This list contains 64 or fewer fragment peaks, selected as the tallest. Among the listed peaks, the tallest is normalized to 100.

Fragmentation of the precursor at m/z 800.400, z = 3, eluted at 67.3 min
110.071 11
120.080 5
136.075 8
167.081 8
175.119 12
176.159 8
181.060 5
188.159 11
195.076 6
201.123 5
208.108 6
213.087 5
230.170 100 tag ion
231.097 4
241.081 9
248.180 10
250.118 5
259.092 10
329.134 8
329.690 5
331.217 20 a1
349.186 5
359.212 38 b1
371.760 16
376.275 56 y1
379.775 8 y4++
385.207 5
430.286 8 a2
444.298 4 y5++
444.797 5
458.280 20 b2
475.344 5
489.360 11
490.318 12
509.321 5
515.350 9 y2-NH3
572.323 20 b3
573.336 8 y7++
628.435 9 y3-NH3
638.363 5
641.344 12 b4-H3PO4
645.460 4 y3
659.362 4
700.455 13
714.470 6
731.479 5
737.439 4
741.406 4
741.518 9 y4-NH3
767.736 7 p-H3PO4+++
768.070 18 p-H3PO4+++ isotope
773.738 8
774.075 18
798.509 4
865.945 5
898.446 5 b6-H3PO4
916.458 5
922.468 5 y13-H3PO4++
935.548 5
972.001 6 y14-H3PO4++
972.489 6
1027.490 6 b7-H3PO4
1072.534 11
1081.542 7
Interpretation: [TMT6plex]-EVNS[Phospho]QEEEEEELLRK[TMT6plex]
Confidence: 99%
Runners-up: n/a
Calculated monoisotopic mass: 2398.1671 Da
Cleavages seen: 8 of 14

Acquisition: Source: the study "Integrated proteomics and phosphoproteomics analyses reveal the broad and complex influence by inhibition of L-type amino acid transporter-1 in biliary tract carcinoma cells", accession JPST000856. Derived from Homo sapiens. Recorded for this sample: strain: KKU-213; material: biliary tract cancer cells; extract: IMAC phosphopeptide enrichment. Enzymatic digestion was performed using trypsin. Run on Q Exactive.